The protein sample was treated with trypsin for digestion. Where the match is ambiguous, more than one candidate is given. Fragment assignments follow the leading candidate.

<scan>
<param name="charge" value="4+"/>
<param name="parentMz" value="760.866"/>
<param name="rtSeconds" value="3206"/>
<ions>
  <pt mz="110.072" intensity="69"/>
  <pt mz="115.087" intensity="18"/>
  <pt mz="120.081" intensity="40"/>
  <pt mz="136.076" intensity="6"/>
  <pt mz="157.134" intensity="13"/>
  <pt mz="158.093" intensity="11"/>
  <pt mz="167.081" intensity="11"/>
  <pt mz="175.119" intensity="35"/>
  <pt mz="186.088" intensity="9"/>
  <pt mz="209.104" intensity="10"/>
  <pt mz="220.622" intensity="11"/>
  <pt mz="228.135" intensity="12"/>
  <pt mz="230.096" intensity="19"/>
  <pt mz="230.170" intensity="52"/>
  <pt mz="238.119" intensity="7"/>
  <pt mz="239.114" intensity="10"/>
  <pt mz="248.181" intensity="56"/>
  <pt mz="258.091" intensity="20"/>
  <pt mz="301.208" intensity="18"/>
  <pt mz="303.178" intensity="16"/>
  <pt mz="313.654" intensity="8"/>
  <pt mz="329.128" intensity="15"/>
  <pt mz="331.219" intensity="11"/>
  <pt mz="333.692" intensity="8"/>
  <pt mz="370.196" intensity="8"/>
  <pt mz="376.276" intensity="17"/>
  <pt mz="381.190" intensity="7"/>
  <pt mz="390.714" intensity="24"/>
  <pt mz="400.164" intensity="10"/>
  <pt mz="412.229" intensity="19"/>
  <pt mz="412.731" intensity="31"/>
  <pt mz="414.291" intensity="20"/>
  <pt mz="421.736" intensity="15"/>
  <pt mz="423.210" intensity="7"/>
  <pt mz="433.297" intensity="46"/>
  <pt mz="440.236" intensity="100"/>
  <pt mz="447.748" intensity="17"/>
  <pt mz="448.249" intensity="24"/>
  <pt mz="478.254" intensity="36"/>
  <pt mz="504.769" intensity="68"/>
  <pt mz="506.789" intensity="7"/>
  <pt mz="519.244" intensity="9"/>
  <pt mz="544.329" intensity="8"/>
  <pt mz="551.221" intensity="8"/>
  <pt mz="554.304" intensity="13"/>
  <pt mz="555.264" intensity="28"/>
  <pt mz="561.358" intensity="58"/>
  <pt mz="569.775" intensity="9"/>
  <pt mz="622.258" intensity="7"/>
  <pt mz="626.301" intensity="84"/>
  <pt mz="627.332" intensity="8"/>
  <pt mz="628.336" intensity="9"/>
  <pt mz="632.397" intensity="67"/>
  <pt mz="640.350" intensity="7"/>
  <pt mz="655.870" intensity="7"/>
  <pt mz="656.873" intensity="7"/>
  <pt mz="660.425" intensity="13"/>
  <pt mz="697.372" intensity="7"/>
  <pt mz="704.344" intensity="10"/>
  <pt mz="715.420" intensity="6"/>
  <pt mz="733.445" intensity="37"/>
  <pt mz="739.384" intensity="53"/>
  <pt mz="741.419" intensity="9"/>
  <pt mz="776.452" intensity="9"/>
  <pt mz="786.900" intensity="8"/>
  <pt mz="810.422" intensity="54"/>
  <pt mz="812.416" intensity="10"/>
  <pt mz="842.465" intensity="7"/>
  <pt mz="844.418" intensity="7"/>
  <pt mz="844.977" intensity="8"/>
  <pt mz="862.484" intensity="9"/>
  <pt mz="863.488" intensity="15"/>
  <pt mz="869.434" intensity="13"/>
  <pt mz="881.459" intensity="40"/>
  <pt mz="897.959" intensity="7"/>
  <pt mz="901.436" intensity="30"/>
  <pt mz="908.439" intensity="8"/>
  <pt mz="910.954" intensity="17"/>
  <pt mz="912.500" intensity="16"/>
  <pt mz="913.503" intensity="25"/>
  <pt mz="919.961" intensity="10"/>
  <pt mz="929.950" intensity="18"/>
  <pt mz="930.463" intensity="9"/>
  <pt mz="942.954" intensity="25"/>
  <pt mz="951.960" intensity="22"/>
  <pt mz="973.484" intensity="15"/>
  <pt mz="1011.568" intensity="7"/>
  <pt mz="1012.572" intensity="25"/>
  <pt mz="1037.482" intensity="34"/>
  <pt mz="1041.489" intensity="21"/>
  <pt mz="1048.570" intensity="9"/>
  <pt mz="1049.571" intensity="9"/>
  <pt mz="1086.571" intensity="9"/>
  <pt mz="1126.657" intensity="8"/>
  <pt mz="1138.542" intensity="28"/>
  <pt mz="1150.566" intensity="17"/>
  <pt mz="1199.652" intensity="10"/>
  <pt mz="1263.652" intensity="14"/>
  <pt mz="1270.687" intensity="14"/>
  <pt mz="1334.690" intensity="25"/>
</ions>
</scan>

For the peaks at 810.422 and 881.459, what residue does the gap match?
The difference is 71.037, which corresponds to alanine (A), residue mass 71.037.

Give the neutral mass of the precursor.
Using (m/z − 1.00728) × 4, the mass is 3039.435 Da.

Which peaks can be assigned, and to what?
{"y1": 175.119, "y2": 303.178, "y3": 440.236, "y3++": 220.622, "y4": 555.264, "y5": 626.301, "y5++": 313.654, "y6": 739.384, "y6++": 370.196, "y7": 810.422, "y8": 881.459, "y9": 1041.489, "y10": 1138.542, "y10++": 569.775, "b1": 331.219, "b2": 478.254, "b4": 704.344, "b6": 908.439, "b7": 1037.482, "b8": 1150.566, "b9": 1263.652, "b10": 1334.690, "b12++": 786.900, "b13++": 844.418, "b14++": 901.436, "b15++": 951.960, "y1-NH3": 158.093, "y3-NH3": 423.210, "b4-CH4SO": 640.350, "b5-CH4SO": 697.372, "b7-CH4SO": 973.484, "b8-CH4SO": 1086.571, "b9-CH4SO": 1199.652, "b10-CH4SO": 1270.687, "b15-H2O++": 942.954, "internal-AH": 209.104, "internal-PC[+57.0215]-CO": 230.096, "internal-HT": 239.114, "internal-PC[+57.0215]": 258.091, "internal-PC[+57.0215]A": 329.128, "internal-PC[+57.0215]AA": 400.164, "imm. H": 110.072, "imm. F": 120.081, "cleaved tag": 230.170}

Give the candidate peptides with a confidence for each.
[+229.1629]-TM[+15.9949]PEGFELLAHTDNTPC[+57.0215]AAIADHQR - 0.99

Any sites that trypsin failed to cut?
No site was missed.